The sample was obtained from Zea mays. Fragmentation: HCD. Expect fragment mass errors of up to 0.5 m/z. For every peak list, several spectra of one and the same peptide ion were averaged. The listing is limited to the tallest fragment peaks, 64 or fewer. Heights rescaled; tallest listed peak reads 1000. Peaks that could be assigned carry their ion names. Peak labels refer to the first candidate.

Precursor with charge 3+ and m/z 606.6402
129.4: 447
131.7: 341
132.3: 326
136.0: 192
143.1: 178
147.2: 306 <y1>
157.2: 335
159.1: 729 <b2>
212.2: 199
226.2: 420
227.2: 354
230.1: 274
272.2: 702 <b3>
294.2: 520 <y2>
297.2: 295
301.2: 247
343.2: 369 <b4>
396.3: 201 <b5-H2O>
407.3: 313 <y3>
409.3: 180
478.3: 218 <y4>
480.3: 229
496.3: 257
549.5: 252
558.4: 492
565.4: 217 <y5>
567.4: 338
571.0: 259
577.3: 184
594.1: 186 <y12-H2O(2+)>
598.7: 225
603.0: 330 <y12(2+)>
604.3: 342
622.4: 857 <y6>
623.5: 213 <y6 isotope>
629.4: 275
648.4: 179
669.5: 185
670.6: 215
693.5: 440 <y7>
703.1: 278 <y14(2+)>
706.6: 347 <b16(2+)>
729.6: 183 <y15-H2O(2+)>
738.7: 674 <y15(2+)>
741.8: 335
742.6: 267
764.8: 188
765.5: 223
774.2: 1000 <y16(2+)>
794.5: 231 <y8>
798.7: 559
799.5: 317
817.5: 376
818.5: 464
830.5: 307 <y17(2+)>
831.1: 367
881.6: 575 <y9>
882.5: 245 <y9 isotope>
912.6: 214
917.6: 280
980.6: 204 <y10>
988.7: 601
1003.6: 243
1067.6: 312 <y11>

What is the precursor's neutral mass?
Computed: 1816.899 Da. Method: (m/z − 1.00728) × 3.

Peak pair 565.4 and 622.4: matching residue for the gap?
The difference is 57.0, which corresponds to glycine (G), residue mass 57.0.

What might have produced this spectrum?
SALAAAEHSVSTAGSAIM[+15.9949]K
Confidence: high, 99%

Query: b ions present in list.
b2, b3, b4 and b16.

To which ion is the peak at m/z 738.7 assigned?
The ion y15(2+) gives the peak at m/z 738.7; it corresponds to the last 15 residues (AAEHSVSTAGSAIMK), charge 2+.

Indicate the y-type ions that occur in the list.
y1, y2, y3, y4, y5, y6, y7, y8, y9, y10, y11, y12, y14, y15, y16 and y17.